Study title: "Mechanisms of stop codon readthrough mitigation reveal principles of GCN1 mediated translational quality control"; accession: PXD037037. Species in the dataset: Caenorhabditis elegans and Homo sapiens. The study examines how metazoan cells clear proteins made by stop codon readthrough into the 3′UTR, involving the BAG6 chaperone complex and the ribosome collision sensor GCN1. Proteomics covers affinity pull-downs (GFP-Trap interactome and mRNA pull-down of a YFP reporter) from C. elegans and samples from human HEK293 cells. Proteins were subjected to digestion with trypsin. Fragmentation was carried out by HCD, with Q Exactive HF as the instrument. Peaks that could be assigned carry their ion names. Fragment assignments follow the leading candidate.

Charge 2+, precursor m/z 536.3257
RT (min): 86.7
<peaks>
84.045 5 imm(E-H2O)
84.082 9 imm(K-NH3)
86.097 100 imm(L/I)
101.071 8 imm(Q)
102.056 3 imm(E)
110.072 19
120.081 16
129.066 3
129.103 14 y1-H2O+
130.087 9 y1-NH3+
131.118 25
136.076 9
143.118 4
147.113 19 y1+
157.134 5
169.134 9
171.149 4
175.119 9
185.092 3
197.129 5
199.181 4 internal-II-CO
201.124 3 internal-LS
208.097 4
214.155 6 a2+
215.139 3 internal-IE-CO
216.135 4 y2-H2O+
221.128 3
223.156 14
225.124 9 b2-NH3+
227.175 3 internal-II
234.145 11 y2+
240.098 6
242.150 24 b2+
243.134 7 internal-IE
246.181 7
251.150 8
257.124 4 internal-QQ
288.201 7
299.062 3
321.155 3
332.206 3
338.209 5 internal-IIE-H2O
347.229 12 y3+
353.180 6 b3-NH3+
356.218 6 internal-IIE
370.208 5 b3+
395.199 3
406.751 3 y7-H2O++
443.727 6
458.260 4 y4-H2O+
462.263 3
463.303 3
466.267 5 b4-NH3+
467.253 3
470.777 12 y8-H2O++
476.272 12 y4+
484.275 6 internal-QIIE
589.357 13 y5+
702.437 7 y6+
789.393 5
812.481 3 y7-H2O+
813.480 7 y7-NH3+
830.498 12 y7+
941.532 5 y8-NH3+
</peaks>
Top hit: IQQIIELSK
Conf.: secure
Other contenders: none found
Chemical formula: C48H86N12O15
Calculated monoisotopic mass: 1070.6336 Da
Bonds covered: 7 of 8
From protein: DNA replication licensing factor mcm-4 (mcm-4, Q95XQ8)
Order not shown by the fragments: I1-Q2